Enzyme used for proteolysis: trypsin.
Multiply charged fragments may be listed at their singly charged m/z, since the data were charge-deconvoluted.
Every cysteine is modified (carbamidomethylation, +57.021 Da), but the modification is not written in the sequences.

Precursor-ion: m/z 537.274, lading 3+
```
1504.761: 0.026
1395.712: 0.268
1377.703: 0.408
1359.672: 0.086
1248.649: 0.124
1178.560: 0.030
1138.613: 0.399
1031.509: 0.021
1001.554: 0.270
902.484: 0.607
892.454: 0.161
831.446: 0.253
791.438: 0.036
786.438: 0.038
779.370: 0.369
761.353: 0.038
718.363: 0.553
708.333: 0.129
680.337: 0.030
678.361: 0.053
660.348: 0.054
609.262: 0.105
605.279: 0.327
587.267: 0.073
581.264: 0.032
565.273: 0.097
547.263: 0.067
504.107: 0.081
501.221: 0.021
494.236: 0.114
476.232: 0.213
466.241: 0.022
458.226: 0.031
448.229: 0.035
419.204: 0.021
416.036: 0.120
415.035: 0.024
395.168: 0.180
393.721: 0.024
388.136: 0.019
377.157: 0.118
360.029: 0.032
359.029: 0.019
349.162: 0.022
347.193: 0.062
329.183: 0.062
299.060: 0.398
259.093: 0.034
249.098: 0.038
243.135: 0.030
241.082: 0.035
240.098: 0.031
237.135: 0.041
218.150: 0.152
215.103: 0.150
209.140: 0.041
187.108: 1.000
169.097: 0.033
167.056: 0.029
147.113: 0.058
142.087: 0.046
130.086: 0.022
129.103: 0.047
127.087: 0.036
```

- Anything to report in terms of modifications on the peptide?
  The answer is no.

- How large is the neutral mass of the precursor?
  1608.800 Da = 3 × (m/z − 1.00728).

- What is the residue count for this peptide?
  14 amino acid residues.

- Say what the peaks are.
  y1 +K 147.113; y2 +A 218.150; y3 +E 347.193; y4 +E 476.232; y5 +E 605.279; y6 +L 718.363; y7 +I 831.446; y8 +A 902.484; y9 +V 1001.554; y10 +H 1138.613; y12 +EQ 1395.712; b2 +DV 215.103; b5 +EQH 609.262; b6 +V 708.333; b7 +A 779.370; b8 +I 892.454; y1-H2O 129.103; y1-NH3 130.086; y3-H2O 329.183; y4-H2O 458.226; y5-H2O 587.267; y11-H2O 1248.649; y12-H2O 1377.703; b7-H2O 761.353; a2 187.108; a6 680.337; int. HV-CO 209.140; int. HV 237.135; int. EE-H2O 241.082; int. LE 243.135; int. EE 259.093; int. EQH-H2O 377.157; int. EEE 388.136; int. EQH 395.168; int. VEQH 494.236; int. LEEE 501.221

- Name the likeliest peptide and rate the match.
  DVEQHVAILEEEAK [near certain]

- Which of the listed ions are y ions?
  y1, y2, y3, y4, y5, y6, y7, y8, y9, y10 and y12.

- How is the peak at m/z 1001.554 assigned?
  The ion y9 accounts for m/z 1001.554: the last 9 residues (VAILEEEAK), charge 1+.